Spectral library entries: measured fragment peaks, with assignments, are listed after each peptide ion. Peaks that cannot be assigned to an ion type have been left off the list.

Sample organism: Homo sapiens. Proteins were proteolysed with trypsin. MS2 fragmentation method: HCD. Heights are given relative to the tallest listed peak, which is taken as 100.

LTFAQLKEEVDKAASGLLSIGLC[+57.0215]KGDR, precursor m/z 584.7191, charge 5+
120.08	39	immonium F
175.12	22	y1
187.14	57	a2
200.10	11	int(AQ)
215.14	34	b2
221.13	37	int(TF-CO)
244.13	12	int(DK)
249.12	18	int(TF)
258.14	14	int(KE)
318.15	10	y5²⁺
347.17	32	y3
374.69	13	y6²⁺
403.20	24	y7²⁺
459.74	12	y8²⁺
460.25	12	y8²⁺ M+1
475.26	22	y4
503.26	15	y9²⁺
635.29	35	y5
688.37	28	y13²⁺
723.89	24	y14²⁺
748.38	16	y6
749.39	15	y21³⁺
759.40	19	y15²⁺
805.40	100	y7
853.45	13	y24³⁺
918.48	30	y8
1005.52	45	y9
1118.59	13	y10
1123.58	10	y21²⁺
Chance of being right: 99%

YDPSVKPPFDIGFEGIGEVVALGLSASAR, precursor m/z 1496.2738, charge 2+
157.10	4	int(PS-CO)
167.08	23	int(PS-H2O)
175.12	6	y1
185.09	15	int(PS)
228.17	13	int(VK)
266.15	46	int(PSV-H2O)
279.10	7	b2
284.16	27	int(PSV)
333.19	4	y3
360.15	3	int(PFD)
376.15	5	b3
399.19	3	int(DPSV)
404.22	3	y4
412.25	46	int(PSVK)
445.17	27	b4-H2O
457.21	21	int(PPFD)
463.18	11	b4
491.25	9	y5
509.31	7	int(PSVKP)
534.25	9	a5
544.24	55	b5-H2O
562.25	48	b5
570.29	6	int(PPFDI)
604.34	3	y6
661.36	20	y7
690.34	7	b6
774.45	8	y8
787.39	8	b7
845.48	15	y9
944.55	7	y10
1031.52	3	b9
1043.62	8	y11
1142.60	3	y23-H2O²⁺
1146.54	13	b10
1151.60	94	y23²⁺
1215.66	24	y24²⁺
1229.68	14	y13
1259.62	4	b11
1348.22	4	y27-H2O²⁺
1357.23	100	y27²⁺
1399.79	14	y15
1528.82	5	y16
1732.92	12	y18
1846.00	22	y19
1961.04	3	y20
2205.14	5	y22
2302.19	39	y23
Chance of being right: 99%

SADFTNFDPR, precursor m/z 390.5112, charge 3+
112.09	1	immonium R-NH3
120.08	40	immonium F
131.08	14	a2
136.59	3	y2²⁺
158.09	2	y1-NH3
159.08	10	b2
175.12	20	y1
216.10	1	int(TN)
221.13	1	int(FT-CO)
231.11	1	int(FT-H2O)
235.11	11	int(DF-CO)
249.12	2	int(FT)
254.16	3	y2-H2O
255.14	6	y2-NH3
263.10	4	int(DF)
272.17	100	y2
274.10	20	b3
346.14	4	int(DFT-H2O)
364.15	2	int(DFT)
387.20	1	y3
393.18	4	a4
421.17	3	b4
504.21	2	b5-H2O
522.22	2	b5
534.27	1	y4
631.28	1	y5-NH3
648.31	1	y5
Chance of being right: 99%